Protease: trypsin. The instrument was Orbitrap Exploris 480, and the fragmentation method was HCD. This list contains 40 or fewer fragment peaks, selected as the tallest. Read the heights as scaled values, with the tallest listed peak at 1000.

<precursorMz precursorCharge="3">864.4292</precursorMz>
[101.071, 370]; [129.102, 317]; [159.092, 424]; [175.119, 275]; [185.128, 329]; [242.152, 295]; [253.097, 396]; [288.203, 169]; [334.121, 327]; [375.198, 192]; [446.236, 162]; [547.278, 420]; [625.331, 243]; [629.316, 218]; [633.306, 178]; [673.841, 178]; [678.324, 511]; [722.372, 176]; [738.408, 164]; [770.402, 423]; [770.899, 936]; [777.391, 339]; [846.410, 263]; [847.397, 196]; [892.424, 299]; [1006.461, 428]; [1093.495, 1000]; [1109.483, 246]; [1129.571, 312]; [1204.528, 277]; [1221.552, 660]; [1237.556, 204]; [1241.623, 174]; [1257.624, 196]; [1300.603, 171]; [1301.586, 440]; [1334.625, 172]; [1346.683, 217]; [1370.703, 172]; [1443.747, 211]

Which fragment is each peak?
y1 at 175.119; y3 at 375.198; y4 at 446.236; y5 at 547.278; y6 at 678.324; y7 at 777.391; y8 at 892.424; y9 at 1006.461; y10 at 1093.495; y11 at 1221.552; y12 at 1334.625; b2 at 334.121; b5 at 633.306; b10 at 1129.571; b11 at 1257.624; b11(2+) at 629.316; b12 at 1370.703; y11-NH3 at 1204.528; QI internal at 242.152; Imm-Q at 101.071; Imm-W at 159.092

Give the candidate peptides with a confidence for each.
WM(+15.99)SLVKPAAEQIQSNDVMTAAER [0.99]

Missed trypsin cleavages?
Count: 0.

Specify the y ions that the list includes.
y1, y3, y4, y5, y6, y7, y8, y9, y10, y11 and y12.

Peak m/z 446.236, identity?
m/z 446.236 is due to y4, that is, the last 4 residues (AAER), charge 1+.

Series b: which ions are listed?
b2, b5, b10, b11 and b12.